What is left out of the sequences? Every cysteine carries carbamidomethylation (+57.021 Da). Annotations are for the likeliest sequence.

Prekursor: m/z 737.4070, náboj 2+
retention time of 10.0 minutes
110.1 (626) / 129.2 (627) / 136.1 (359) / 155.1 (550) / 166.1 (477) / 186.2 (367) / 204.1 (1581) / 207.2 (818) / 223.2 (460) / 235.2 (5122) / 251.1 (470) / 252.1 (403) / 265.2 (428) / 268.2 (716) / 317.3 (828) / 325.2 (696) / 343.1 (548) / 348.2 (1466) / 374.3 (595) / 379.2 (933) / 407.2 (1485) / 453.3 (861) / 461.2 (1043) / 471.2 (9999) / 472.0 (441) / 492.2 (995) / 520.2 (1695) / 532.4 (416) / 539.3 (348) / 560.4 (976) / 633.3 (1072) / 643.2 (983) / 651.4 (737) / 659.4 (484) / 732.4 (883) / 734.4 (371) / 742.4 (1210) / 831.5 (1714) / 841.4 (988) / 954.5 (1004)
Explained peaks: 110.1: imm H, 129.2: y1-H2O, 155.1: b2-H2O, 186.2: y2-H2O, 204.1: y2, 317.3: y3, 374.3: y4, 379.2: a4, 407.2: b4, 453.3: y5-H2O, 471.2: y5, 492.2: a5, 520.2: b5, 633.3: b6, 643.2: y7, 651.4: y13++, 732.4: b7, 742.4: y8, 831.5: b8, 841.4: y9, 954.5: y10
ID: GDPHILVVGDPGLGK 99%
Monoisotopic mass: 1472.7987 Da
Precursor error: +0.5 ppm
Matched intensity: 65%
Backbone bonds with an ion: 10 of 14

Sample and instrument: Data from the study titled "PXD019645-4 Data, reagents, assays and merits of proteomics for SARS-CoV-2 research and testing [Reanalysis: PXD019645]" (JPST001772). Digested with trypsin. The instrument used was Orbitrap Fusion Lumos. Fragment m/z values are accurate only to about 0.5.